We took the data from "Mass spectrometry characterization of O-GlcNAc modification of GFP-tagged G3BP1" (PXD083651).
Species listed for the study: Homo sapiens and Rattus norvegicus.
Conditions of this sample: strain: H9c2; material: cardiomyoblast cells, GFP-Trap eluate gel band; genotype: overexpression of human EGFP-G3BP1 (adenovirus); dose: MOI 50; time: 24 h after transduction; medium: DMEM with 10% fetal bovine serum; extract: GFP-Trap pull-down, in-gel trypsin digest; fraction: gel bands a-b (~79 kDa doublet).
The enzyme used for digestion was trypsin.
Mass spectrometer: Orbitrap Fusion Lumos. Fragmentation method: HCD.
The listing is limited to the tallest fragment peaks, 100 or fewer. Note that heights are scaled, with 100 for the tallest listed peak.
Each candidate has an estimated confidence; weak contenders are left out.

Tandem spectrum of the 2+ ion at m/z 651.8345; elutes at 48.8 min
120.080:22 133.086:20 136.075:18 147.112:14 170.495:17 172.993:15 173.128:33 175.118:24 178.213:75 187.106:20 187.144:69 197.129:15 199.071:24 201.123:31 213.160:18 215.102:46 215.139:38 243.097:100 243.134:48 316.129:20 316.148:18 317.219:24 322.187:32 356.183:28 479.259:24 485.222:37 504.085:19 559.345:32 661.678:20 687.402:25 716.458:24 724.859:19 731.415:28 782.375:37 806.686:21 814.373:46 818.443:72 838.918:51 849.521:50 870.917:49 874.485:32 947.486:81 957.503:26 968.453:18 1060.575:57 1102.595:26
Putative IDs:
  [Delta:H(2)C(2)]-TDLEMQIEGLK, very likely, 85%
Mods: an acetaldehyde adduct on the N-terminus
Calculated mass: 1301.6537 Da
Matched intensity: 33%
Cleavages seen: 7 of 10
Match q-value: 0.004
Order not fixed by the main ion series: T1-D2, I7-E8, G9-L10
Peak annotations:
y1	147.112
a2	215.102
b2	243.097
y3	317.219
b3	356.183
b4	485.222
y5	559.345
y6	687.402
y7	818.443
y8	947.486
y9	1060.575